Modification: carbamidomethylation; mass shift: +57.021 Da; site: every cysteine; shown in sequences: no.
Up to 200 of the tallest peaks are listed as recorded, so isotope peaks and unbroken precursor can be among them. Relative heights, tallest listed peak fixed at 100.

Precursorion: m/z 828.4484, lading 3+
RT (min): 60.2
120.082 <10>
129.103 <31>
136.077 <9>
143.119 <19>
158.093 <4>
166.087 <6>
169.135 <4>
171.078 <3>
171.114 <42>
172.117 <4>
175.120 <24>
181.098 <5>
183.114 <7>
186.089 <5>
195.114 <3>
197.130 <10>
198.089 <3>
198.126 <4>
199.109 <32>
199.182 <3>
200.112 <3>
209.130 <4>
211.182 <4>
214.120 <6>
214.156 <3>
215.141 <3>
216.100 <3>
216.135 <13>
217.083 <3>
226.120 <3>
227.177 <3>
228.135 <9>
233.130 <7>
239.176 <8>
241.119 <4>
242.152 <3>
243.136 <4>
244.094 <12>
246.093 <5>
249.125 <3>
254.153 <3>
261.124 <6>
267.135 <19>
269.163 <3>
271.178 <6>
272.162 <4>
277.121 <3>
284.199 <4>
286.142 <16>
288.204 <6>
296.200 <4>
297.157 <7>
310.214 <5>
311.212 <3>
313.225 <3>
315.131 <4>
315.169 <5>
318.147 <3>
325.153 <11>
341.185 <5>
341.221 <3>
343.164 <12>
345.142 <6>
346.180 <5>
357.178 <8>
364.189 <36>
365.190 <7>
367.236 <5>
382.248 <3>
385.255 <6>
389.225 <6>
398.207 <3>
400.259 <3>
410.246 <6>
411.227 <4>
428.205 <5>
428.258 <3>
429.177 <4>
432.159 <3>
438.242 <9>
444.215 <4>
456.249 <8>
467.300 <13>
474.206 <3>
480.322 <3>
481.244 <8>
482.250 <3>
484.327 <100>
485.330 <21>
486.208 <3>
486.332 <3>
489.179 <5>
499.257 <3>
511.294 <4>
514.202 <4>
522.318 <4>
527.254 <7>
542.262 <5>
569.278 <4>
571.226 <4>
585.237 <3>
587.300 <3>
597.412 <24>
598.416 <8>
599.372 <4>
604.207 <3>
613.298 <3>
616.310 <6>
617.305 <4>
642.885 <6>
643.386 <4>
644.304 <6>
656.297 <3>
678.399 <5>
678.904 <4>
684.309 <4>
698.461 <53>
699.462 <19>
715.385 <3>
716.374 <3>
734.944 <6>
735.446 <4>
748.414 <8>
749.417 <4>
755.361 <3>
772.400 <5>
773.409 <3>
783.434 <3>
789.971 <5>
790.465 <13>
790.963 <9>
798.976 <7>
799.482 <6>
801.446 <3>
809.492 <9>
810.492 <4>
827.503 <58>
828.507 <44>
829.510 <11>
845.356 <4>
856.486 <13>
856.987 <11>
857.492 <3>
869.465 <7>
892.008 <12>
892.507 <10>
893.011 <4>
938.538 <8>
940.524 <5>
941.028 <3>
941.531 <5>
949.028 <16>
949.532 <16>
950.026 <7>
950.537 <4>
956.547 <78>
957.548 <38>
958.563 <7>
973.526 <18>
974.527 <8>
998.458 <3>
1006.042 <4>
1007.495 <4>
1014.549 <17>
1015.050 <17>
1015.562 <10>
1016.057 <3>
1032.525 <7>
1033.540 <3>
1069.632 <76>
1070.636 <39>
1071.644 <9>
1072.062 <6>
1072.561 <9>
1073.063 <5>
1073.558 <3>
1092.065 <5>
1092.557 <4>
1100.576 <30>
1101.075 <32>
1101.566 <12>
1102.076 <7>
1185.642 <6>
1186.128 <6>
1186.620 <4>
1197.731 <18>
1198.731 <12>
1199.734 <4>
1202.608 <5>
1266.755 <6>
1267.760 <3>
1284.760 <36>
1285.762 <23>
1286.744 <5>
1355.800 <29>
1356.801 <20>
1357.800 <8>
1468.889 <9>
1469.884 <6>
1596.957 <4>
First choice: LGLGDMNADQLASKLEETLPVIR
Assignment confidence: 0.99
Lower-ranked matches: none close
PTMs: none
Elemental formula: C107H183N29O36S
Calculated monoisotopic mass: 2482.3101 Da
Intensity explained: 64%
Cleavages seen: 19 of 22
Protein: ATPase GET3 (GET3, O43681)
Taxon: Homo sapiens
Measured neutral mass: 2482.323 Da
Peak labels: 143.12 (a2) | 158.09 (y1-NH3) | 169.14 (int. PV-CO) | 171.11 (b2) | 172.12 (b2 isotope) | 175.12 (y1) | 186.09 (int. NA) | 197.13 (int. PV) | 198.13 (int. SK-H2O) | 214.16 (int. QL-CO) | 215.14 (int. TL) | 216.10 (int. DQ-CO) | 216.14 (int. SK) | 228.14 (int. GLG) | 242.15 (int. QL) | 243.14 (int. LE) | 244.09 (int. DQ) | 246.09 (int. MN) | 254.15 (int. LAS-H2O) | 271.18 (y2-NH3) | 272.16 (int. LAS) | 284.20 (b3) | 286.14 (int. LGD) | 288.20 (y2) | 310.21 (int. LPV) | 313.23 (a4) | 315.13 (int. ADQ) | 341.22 (b4) | 343.16 (int. GLGD) | 357.18 (int. DQL) | 400.26 (int. LASK) | 429.18 (int. NADQ) | 432.16 (int. DMNA) | 438.24 (b5-H2O) | 456.25 (b5) | 467.30 (y4-NH3) | 484.33 (y4) | 485.33 (y4 isotope) | 486.33 (y4 2nd isotope) | 569.28 (b6-H2O) | 597.41 (y5) | 598.42 (y5 isotope) | 599.37 (y10^2) | 642.89 (y11^2) | 643.39 (y11^2 isotope) | 678.40 (y12^2) | 678.90 (y12^2 isotope) | 684.31 (b7-NH3) | 698.46 (y6) | 699.46 (y6 isotope) | 734.94 (y13^2) | 735.45 (y13^2 isotope) | 789.97 (y14-H2O^2) | 790.47 (y14-NH3^2) | 790.96 (y14-NH3^2 isotope) | 798.98 (y14^2) | 799.48 (y14^2 isotope) | 809.49 (y7-H2O) | 810.49 (y7-H2O isotope) | 856.49 (y15^2) | 856.99 (y15^2 isotope) | 857.49 (y15^2 2nd isotope) | 892.01 (y16^2) | 892.51 (y16^2 isotope) | 893.01 (y16^2 2nd isotope) | 938.54 (y8-H2O) | 940.52 (y17-NH3^2) | 941.03 (y17-NH3^2 isotope) | 941.53 (y17-NH3^2 2nd isotope) | 949.03 (y17^2) | 949.53 (y17^2 isotope) | 950.03 (y17^2 2nd isotope) | 956.55 (y8) | 957.55 (y8 isotope) | 1006.04 (y18-NH3^2) | 1014.55 (y18^2) | 1015.05 (y18^2 isotope) | 1069.63 (y9) | 1070.64 (y9 isotope) | 1071.64 (y9 2nd isotope) | 1072.06 (y19^2) | 1072.56 (y19^2 isotope) | 1073.06 (y19^2 2nd isotope) | 1073.56 (y19^2 3rd isotope) | 1092.07 (y20-NH3^2) | 1100.58 (y20^2) | 1101.08 (y20^2 isotope) | 1197.73 (y10) | 1198.73 (y10 isotope) | 1199.73 (y10 2nd isotope) | 1266.76 (y11-H2O) | 1267.76 (y11-H2O isotope) | 1284.76 (y11) | 1285.76 (y11 isotope) | 1355.80 (y12) | 1356.80 (y12 isotope) | 1357.80 (y12 2nd isotope) | 1468.89 (y13) | 1469.88 (y13 isotope)

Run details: Species of origin: Homo sapiens. Fragmentation = HCD.